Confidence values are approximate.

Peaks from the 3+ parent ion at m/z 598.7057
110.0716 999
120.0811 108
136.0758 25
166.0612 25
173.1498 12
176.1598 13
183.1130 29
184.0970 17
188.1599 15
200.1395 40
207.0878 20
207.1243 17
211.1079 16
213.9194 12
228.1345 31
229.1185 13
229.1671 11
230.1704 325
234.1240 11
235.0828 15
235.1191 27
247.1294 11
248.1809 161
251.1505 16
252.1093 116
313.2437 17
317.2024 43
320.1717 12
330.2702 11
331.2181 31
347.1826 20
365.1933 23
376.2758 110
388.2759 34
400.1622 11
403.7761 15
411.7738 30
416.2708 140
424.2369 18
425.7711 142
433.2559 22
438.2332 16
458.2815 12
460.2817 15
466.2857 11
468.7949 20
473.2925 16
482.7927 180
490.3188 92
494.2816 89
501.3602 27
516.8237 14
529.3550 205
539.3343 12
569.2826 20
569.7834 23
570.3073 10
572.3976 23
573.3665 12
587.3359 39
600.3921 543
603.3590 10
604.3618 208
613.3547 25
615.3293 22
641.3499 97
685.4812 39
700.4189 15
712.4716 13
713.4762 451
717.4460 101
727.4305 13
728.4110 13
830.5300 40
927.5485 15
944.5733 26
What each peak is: 376.2758 = y1 +K(+229.16) | 490.3188 = y2 +N | 604.3618 = y3 +N | 717.4460 = y4 +I | 830.5300 = y5 +L | 944.5733 = y6 +N | 460.2817 = y10^3 | 317.2024 = b1 +(+229.16)-S | 416.2708 = b2 +V | 529.3550 = b3 +I | 600.3921 = b4 +A | 713.4762 = b5 +L | 425.7711 = b6^2 +H | 482.7927 = b7^2 +N | 539.3343 = b8^2 +L | 473.2925 = y2-NH3 | 587.3359 = y3-NH3 | 700.4189 = y4-NH3 | 927.5485 = y6-NH3 | 388.2759 = a2 | 501.3602 = a3 | 572.3976 = a4 | 685.4812 = a5 | 200.1395 = int(NL-CO) | 228.1345 = int(NL) | 251.1505 = int(LH) | 252.1093 = int(HN) | 365.1933 = int(LHN) | 110.0716 = imm H | 230.1704 = tag ion
First choice: (+229.16)-SVIALHNLINNK(+229.16)
Reliability: very high, 99%
Not ruled out: -
Mods: a TMT 6/10/11-plex tag on the N-terminus and a TMT 6/10/11-plex tag on K12
Monoisotopic mass: 1793.0929 Da
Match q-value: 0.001
Protein's organism: Plasmodium falciparum
Observed mass: 1793.095 Da
Residues whose order the peaks leave open: none

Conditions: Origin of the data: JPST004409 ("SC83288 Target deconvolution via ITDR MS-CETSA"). The sample was prepared from Plasmodium falciparum. Proteins were cut into peptides with trypsin. Fragmentation by HCD; spectra measured on Q Exactive.